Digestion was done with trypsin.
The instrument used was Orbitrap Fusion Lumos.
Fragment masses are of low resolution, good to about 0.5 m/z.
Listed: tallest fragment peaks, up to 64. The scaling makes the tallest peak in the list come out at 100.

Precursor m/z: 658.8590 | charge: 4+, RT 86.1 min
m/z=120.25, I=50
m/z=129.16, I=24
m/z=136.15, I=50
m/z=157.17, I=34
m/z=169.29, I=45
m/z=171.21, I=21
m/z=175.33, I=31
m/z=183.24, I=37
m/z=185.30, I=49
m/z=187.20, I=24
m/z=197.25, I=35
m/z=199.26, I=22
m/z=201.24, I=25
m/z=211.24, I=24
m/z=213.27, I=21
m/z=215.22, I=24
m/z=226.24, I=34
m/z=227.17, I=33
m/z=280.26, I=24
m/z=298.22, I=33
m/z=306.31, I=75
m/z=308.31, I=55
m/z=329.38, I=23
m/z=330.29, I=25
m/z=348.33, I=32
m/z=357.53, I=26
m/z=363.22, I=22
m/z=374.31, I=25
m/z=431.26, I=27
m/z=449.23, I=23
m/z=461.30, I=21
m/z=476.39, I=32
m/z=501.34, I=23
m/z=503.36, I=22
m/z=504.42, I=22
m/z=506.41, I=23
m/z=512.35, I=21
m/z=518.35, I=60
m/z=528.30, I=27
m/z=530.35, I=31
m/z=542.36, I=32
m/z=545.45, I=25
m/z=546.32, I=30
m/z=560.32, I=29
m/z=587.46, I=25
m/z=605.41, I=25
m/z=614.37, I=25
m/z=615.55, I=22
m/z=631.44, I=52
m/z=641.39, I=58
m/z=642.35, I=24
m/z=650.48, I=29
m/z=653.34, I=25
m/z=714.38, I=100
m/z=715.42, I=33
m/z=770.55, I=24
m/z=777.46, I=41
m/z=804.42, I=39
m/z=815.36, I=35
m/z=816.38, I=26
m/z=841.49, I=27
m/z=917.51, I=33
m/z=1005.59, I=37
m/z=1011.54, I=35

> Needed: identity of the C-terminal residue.
Arginine, i.e. R.

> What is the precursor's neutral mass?
2631.407 Da [(m/z − 1.00728) × 4].

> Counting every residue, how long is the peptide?
24 residues.

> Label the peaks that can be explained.
714.38 (y6), 306.31 (y2), 518.35 (y4), 136.15 (Y immonium), 185.30 (b2), 804.42 (b7), 1011.54 (y9), 815.36 (y7), 157.17 (a2 or y1-18), 715.42 (y6 isotope), 917.51 (b8), 348.33 (b3), 530.35 (b5-18), 175.33 (y1), 330.29 (b3-18), 211.24 (y3^2), 506.41 (y9^2), 461.30 (b4)

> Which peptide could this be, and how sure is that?
  LAYLSQQLTQPAPPLPVTPVPDMR | 99%

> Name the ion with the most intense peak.
m/z 714.38 represents y6, namely the last 6 residues (PVPDMR), charge 1+.

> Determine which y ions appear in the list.
y1, y2, y3, y4, y6, y7 and y9.